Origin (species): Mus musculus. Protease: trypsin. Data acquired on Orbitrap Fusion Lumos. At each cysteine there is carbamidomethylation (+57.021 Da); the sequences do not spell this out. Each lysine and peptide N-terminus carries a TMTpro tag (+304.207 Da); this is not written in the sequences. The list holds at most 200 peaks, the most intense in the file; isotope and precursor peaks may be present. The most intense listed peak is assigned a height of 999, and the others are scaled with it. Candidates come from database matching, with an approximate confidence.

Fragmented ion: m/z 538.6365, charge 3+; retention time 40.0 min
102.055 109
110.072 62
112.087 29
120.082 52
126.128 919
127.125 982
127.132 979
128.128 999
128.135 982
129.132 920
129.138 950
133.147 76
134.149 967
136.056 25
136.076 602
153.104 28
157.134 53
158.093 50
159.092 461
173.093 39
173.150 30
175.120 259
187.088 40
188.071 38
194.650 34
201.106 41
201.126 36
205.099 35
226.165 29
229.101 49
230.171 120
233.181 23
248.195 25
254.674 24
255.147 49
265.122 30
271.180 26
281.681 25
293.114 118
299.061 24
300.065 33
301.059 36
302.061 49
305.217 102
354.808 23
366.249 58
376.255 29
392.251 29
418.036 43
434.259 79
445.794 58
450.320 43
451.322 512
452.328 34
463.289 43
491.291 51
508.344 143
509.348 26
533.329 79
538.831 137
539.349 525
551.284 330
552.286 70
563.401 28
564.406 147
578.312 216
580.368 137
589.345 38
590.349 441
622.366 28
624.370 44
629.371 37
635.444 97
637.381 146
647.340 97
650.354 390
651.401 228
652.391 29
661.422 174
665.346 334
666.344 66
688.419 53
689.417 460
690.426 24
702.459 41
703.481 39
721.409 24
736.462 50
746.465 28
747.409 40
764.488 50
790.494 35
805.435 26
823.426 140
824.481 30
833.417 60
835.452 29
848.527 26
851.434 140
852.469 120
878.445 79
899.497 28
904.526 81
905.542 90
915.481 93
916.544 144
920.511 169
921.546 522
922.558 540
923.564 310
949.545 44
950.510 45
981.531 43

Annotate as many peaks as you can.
{"128.128": "reporter", "128.135": "reporter", "127.125": "reporter", "127.132": "reporter", "134.149": "reporter", "129.138": "reporter", "129.132": "reporter", "126.128": "reporter", "451.322": "y1", "650.354": "b3", "551.284": "b2", "637.381": "y3", "508.344": "y2", "102.055": "Imm-E", "305.217": "cleaved tag", "878.445": "b5", "133.147": "reporter", "552.286": "b2 isotope", "736.462": "y4", "747.409": "b4", "452.328": "y1 isotope", "226.165": "y1++", "509.348": "y2 isotope", "254.674": "y2++"}

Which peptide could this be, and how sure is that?
MDVPMVEGK
ID confidence: almost certain
Likely also present: EVGVYEALK/3 at m/z 539.33, with b2 533.329, y2 564.406, b3 590.349, y3 635.444, b4 689.417, y4 764.488, b6 981.531